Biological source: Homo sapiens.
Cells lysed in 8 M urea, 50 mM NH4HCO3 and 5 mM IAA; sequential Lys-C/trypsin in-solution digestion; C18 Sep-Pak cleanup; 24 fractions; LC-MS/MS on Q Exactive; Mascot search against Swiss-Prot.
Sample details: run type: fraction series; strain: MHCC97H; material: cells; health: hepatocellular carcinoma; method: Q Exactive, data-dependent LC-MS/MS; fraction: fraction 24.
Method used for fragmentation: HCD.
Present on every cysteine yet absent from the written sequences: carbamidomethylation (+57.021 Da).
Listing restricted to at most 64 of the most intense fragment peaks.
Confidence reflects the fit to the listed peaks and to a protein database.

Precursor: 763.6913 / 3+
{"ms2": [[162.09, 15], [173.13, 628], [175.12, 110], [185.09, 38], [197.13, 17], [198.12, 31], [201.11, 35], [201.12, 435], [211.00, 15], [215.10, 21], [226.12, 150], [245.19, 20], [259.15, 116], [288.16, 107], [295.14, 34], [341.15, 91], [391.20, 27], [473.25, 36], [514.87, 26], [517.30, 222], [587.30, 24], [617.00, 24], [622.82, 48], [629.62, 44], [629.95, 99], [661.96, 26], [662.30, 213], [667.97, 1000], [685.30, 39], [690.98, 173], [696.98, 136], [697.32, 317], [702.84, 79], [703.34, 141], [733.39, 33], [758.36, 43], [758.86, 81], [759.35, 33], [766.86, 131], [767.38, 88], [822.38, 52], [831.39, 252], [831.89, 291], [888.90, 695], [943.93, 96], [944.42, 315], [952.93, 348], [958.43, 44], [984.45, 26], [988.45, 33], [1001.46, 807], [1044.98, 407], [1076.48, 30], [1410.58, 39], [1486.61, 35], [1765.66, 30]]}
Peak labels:
y(1) +R	175.12
y(3) +WR	517.30
y(3)++	259.15
y(7)++	473.25
y(9)++ +VE	587.30
y(10)++ +A	622.82
y(11)++ +C	702.84
y(12)++ +Q	766.86
y(13)++ +E	831.39
y(14)++ +D	888.90
y(15)++ +Q	952.93
y(16)++ +P	1001.46
y(16)+++	667.97
y(17)++ +S	1044.98
y(17)+++	696.98
b(2) +SL	201.12
b(3) +S	288.16
y(12)-NH3++	758.36
y(13)-H2O++	822.38
y(15)-H2O++	943.93
y(15)-NH3++	944.42
a(2)	173.13
int. SP	185.09
int. PQ-CO	198.12
int. PQ	226.12
int. PQD	341.15
y(17)+++ isotope	697.32
y(13)++ isotope	831.89
Matches:
1) SLSPQDEQCAVEEALDWRR (99%)
Formula: C95H149N29O35S | Backbone bonds with an ion: 12 of 18 | Source protein: E3 ubiquitin-protein ligase RNF213 (RNF213, Q63HN8) | Protein positions: 1126-1144 | Measured neutral mass: 2288.052 Da | Order taken from the database: S1-L2, V11-E12, E13-D16, W17-R18